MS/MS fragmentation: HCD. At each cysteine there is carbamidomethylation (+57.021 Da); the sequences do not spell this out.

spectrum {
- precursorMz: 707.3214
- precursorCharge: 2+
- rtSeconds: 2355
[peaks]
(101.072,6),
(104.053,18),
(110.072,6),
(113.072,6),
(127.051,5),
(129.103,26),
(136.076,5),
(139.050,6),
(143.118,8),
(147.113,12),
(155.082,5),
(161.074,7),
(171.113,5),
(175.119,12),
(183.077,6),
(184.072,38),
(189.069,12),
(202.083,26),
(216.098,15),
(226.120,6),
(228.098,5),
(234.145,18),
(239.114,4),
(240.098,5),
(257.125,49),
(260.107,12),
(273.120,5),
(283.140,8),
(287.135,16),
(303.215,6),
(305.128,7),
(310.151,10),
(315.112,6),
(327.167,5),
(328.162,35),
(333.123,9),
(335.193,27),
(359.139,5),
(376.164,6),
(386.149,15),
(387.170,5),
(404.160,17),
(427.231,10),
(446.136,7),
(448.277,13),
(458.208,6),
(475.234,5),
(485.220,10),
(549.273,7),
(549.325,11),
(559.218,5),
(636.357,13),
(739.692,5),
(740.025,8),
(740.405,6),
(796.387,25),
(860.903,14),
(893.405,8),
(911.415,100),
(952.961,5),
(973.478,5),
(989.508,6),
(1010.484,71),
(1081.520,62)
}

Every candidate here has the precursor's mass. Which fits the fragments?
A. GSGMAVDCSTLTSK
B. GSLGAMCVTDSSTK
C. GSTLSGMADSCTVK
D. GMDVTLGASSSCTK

Selected: A, GSGMAVDCSTLTSK. How many b and y ions match? 13 for A, 2 for B, 1 for C and 2 for D.

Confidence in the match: 99%
Peak labels: 911.415 [y8], 1010.484 [y9], 1081.520 [y10], 184.072 [b3-H2O], 335.193 [y3], 129.103 [y1-H2O], 202.083 [b3], 796.387 [y7], 234.145 [y2], 104.053 [imm(M)], 404.160 [b5], 386.149 [b5-H2O], 448.277 [y4], 636.357 [y6], 260.107 [internal-GMA], 147.113 [y1], 189.069 [internal-GM], 549.325 [y5], 485.220 [b6-H2O], 333.123 [b4], 143.118 [internal-AV-CO], 893.405 [y8-H2O], 161.074 [internal-GM-CO], 305.128 [a4], 376.164 [a5], 315.112 [b4-H2O], 171.113 [internal-AV], 127.051 [b2-H2O]